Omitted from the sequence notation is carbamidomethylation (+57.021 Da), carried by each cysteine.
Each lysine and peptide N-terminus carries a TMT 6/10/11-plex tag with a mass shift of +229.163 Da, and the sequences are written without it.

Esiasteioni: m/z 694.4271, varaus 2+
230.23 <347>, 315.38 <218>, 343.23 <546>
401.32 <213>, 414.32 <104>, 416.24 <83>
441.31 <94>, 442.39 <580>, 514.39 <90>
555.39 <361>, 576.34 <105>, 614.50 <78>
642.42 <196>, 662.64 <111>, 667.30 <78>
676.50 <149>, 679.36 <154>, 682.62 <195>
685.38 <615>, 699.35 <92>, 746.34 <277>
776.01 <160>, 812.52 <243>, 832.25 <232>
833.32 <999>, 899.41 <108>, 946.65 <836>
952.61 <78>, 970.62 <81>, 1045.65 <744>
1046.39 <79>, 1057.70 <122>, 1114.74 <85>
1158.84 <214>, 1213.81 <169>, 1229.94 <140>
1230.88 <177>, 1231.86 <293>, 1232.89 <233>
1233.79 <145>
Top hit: LVISGLSASGVR
Match probability: 99%
Mods: only the fixed ones | Molecular formula: C58[13C]4H111N16[15N]O18 | Error: -0.1 ppm | Bonds covered: 11 of 11 | Protein match: C2 domain-containing protein (PAPYR_905, A0ABQ8UT28) | Residues: 560-571 | Organism: Paratrimastix pyriformis | Observed mass: 1386.840 Da | Order not fixed by the main ion series: none
Annotated peaks:
315.38: a1
343.23: b1
401.32: y4-17
414.32: a2
442.39: b2
514.39: y11-18^2
555.39: b3
576.34: y6
614.50: a4
642.42: b4
685.38: parent-18^2
699.35: b5
746.34: y8
812.52: b6
833.32: y9
899.41: b7
946.65: y10
952.61: b8-18
970.62: b8
1045.65: y11
1057.70: b9
1114.74: b10
1213.81: b11

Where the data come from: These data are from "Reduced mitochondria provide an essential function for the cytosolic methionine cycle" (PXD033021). Derived from Paratrimastix pyriformis. Conditions of this sample: material: cells; tmt channels: differential centrifugation subcellular fractions (LOPIT). The proteins had been digested by trypsin. Peptides were fragmented with CID and the spectra were recorded on Orbitrap Fusion. MS2 resolution: low (0.5 m/z tolerance).